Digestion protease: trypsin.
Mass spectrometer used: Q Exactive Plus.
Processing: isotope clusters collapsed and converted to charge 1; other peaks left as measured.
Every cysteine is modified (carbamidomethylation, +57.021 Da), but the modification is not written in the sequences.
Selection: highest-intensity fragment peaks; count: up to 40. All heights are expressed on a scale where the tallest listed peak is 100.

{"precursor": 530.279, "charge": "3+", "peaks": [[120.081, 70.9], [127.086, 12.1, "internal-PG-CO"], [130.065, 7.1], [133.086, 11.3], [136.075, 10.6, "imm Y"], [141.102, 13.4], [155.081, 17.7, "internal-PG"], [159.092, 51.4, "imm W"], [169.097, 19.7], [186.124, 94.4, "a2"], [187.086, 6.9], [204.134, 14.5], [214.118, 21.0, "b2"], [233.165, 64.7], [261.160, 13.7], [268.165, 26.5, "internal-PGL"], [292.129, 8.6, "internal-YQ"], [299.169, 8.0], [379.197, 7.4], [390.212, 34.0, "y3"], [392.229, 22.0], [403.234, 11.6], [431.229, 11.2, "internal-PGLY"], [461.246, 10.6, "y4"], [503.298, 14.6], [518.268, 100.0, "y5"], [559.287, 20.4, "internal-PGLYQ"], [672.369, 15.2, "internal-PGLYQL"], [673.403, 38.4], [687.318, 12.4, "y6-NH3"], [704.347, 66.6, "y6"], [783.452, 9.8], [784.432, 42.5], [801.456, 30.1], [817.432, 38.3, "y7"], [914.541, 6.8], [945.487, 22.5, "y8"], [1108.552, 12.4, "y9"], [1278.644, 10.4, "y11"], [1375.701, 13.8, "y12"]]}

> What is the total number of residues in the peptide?
Peptide length = 14 residues.

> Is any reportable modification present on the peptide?
No, none.

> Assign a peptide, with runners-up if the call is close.
NVPGLYQLWGATNR - secure

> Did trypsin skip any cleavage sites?
No, none.

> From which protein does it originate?
Iron complex outermembrane recepter protein (SAMN05444388_11291, A0A1M5TY00), residues 166 to 179.